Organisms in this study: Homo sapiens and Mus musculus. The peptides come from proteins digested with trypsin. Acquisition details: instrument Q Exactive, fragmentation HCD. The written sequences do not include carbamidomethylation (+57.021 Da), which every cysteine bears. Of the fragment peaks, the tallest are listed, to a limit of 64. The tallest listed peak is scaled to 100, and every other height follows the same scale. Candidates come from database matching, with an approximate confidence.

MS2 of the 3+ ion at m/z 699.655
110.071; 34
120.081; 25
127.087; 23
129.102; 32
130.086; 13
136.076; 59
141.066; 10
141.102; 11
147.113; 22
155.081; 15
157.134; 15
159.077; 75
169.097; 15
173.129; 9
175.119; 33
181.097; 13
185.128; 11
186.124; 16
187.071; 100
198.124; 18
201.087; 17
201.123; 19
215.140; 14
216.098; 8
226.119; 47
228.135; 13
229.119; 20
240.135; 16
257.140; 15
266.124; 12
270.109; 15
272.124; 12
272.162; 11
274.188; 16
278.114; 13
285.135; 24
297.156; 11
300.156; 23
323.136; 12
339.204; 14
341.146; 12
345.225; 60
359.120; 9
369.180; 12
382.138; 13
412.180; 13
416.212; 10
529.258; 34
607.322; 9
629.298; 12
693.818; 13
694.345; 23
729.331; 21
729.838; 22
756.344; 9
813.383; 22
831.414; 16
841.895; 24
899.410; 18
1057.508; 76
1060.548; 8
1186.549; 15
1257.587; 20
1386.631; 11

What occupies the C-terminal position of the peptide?
R, that is, arginine.

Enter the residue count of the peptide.
Peptide length = 20 residues.

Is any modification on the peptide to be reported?
No modifications to list.

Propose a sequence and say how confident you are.
DALDGPAAEAEPEHSFDGLR
Probability: 0.99

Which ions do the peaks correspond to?
187.071 → b(2)+
1057.508 → y(9)+
159.077 → a(2)+
345.225 → y(3)+
226.119 → GPA internal
110.071 → imm. H
529.258 → y(9)++
175.119 → y(1)+
120.081 → imm. F
841.895 → y(16)++
300.156 → b(3)+
127.087 → GP-CO internal
813.383 → y(15)++
729.838 → y(13)++ M+1
729.331 → y(13)++
1257.587 → y(11)+
229.119 → LD internal
201.123 → LD-CO internal
899.410 → y(17)++
201.087 → AE internal
831.414 → y(7)+
240.135 → PAA internal
1186.549 → y(10)+
270.109 → DGP internal
169.097 → PA internal
157.134 → AL-CO internal
155.081 → GP internal
693.818 → y(12)++
629.298 → y(11)++
341.146 → DGPA internal
369.180 → PAAE internal
272.124 → AAE internal
1386.631 → y(12)+
141.102 → PA-CO internal
297.156 → GPAA internal
185.128 → AL internal
272.162 → a(3)+
416.212 → y(7)++
756.344 → y(14)-NH3++
607.322 → y(5)+

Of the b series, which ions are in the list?
b2 and b3.

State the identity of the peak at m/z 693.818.
The signal at m/z 693.818 is annotated y(12)++: the last 12 residues (EAEPEHSFDGLR), charge 2+.

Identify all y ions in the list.
y1, y3, y5, y7, y9, y10, y11, y12, y13, y15, y16 and y17.